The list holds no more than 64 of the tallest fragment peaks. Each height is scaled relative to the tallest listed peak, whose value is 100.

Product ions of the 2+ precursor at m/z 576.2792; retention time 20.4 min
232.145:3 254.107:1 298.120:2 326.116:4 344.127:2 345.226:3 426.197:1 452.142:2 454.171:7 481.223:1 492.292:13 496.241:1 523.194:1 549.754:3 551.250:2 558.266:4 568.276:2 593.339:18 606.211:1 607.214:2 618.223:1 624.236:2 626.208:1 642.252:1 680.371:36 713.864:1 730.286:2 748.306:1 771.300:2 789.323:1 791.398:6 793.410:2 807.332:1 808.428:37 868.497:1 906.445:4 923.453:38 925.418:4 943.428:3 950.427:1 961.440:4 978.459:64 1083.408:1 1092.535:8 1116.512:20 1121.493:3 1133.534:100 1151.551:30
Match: (ac)-WDQSTFIGR [likely, 80%] or anything else [unlikely, 20%]
Neutral mass: 1150.544 Da
Labelled peaks: {"y2": 232.145, "b2-18": 326.116, "b2": 344.127, "y3": 345.226, "b3-18": 454.171, "y4": 492.292, "y5": 593.339, "b5-18": 642.252, "y6": 680.371, "b6-18": 789.323, "y7-17": 791.398, "b6": 807.332, "y7": 808.428, "y8-17": 906.445, "y8": 923.453, "precursor": 1151.551}

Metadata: The study covers Caenorhabditis elegans and Homo sapiens. Sample details: strain: Flp-In T-REx 293 (HEK293-derived). Cleavage enzyme: trypsin. The measurements were made on timsTOF Pro.